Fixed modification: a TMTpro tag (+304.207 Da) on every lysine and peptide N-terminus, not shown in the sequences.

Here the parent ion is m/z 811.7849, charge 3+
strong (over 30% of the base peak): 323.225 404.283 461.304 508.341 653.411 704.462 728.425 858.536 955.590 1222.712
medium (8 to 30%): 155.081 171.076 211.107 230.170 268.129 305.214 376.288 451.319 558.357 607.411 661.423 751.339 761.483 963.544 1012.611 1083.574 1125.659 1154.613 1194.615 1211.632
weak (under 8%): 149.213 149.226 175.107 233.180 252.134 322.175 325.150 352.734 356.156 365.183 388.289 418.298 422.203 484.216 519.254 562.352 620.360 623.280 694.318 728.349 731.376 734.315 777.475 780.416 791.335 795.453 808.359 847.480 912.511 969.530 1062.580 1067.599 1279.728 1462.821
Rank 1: VGPP[+15.9949]GPSGNAGPP[+15.9949]GPPGPVGK
Confidence: more likely than not, 70%
Observed mass: 2432.333 Da
Fragment assignments:
451.319 y1
508.341 y2
607.411 y3
704.462 y4
352.734 y4(2+)
761.483 y5
858.536 y6
955.590 y7
1012.611 y8
1125.659 y9
1222.712 y10
1279.728 y11
404.283 b1
461.304 b2
558.357 b3
728.425 b5
912.511 b7
969.530 b8
1083.574 b9
1154.613 b10
1211.632 b11
1194.615 b11-17
376.288 a1
155.081 int GP
171.076 int P[+15.9949]G
211.107 int PP[+15.9949]
252.134 int GPP
268.129 int GPP[+15.9949]
325.150 int GPP[+15.9949]G
356.156 int PSGN
365.183 int PP[+15.9949]GP
422.203 int P[+15.9949]GPPG
484.216 int PSGNAG
519.254 int PP[+15.9949]GPPG
305.214 intact tag

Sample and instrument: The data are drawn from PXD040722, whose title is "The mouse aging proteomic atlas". Taxon: Mus musculus. Sample conditions: strain: C57BL/6J; genotype: wild type; mixed in run: ages 6, 15, 24 and 30 months. The protease used was trypsin. The peptides were measured on Orbitrap Fusion Lumos.